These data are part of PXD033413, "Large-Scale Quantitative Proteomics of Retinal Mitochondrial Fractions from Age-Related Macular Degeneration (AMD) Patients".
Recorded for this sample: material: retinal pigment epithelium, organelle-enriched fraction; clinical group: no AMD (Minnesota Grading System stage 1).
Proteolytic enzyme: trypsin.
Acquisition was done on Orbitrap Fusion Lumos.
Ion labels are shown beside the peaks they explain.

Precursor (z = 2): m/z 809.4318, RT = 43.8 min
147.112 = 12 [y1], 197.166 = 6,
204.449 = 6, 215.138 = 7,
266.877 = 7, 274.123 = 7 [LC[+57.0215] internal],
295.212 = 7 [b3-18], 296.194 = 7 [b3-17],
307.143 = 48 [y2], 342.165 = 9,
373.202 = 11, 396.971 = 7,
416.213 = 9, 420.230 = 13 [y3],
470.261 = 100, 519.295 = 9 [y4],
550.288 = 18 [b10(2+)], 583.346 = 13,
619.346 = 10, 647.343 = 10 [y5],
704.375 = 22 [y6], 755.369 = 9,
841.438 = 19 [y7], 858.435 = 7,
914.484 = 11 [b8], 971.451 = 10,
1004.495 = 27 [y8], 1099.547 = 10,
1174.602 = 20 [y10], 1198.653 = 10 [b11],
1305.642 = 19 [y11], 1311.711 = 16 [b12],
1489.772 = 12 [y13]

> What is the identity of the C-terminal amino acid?
Residue: lysine (K).

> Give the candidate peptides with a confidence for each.
KALMGLYHGQVLC[+57.0215]K, probability 0.99

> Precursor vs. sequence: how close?
Expected m/z 809.4338; deviation -2.5 ppm.

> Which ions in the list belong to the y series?
y1, y2, y3, y4, y5, y6, y7, y8, y10, y11 and y13.

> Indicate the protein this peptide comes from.
Trifunctional enzyme subunit alpha, mitochondrial (HADHA, P40939), residues 337 to 350.